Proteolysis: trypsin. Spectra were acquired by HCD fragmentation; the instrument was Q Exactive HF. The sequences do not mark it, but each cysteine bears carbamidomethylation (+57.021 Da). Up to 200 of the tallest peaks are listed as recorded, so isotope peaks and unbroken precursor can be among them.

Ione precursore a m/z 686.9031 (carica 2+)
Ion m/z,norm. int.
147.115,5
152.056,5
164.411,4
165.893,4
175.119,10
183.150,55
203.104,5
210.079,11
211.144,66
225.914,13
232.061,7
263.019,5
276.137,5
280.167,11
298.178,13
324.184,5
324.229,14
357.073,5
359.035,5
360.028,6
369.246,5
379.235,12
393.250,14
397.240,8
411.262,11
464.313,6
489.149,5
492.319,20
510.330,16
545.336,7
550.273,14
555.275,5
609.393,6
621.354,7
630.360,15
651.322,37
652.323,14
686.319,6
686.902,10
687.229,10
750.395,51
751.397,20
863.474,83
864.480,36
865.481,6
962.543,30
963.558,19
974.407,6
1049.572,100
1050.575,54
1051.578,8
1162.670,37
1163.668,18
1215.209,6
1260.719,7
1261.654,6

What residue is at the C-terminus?
R, that is, arginine.

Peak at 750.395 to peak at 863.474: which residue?
The peaks are 113.079 apart, matching leucine or isoleucine (L/I) with residue mass 113.084.

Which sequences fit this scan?
LPISVLVTNFNR, near certain, 99%

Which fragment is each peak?
y1 at 175.119 | a2 at 183.150 | b2 at 211.144 | internal PIS-H2O at 280.167 | internal PIS at 298.178 | b3 at 324.229 | b4-H2O at 393.250 | b4 at 411.262 | b5-H2O at 492.319 | b5 at 510.330 | y4 at 550.273 | y11-H2O++ at 621.354 | y11++ at 630.360 | y5 at 651.322 | y5 isotope at 652.323 | precursor++ at 686.902 | y6 at 750.395 | y6 isotope at 751.397 | y7 at 863.474 | y7 isotope at 864.480 | y7 2nd isotope at 865.481 | y8 at 962.543 | y9 at 1049.572 | y9 isotope at 1050.575 | y9 2nd isotope at 1051.578 | y10 at 1162.670 | y10 isotope at 1163.668